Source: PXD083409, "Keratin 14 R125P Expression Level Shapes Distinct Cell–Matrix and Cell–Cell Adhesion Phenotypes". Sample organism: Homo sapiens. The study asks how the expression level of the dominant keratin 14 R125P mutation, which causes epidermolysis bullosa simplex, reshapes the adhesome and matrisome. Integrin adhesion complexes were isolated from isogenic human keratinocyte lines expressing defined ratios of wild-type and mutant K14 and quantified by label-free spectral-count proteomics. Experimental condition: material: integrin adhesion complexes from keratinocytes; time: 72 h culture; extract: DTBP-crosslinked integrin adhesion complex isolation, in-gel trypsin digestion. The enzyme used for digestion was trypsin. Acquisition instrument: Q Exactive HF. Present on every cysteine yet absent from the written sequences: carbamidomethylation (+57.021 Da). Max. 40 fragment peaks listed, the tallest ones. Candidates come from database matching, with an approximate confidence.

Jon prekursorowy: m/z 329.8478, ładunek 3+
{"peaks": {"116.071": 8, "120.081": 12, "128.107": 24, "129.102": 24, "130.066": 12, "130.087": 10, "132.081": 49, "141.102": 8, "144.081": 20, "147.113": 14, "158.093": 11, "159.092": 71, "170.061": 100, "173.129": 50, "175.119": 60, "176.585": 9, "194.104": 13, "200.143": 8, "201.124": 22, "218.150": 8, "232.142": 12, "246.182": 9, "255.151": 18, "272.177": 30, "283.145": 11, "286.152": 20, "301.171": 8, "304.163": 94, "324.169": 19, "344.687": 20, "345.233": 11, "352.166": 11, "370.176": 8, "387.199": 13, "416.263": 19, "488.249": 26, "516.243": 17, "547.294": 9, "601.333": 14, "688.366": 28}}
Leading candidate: WLSTRPEV (prob. 0.65)
Fragment annotation:
y5	601.333
y5 2+	301.171
y6	688.366
y6 2+	344.687
b4	488.249
a2	272.177
prec-NH3 3+	324.169
W immonium	159.092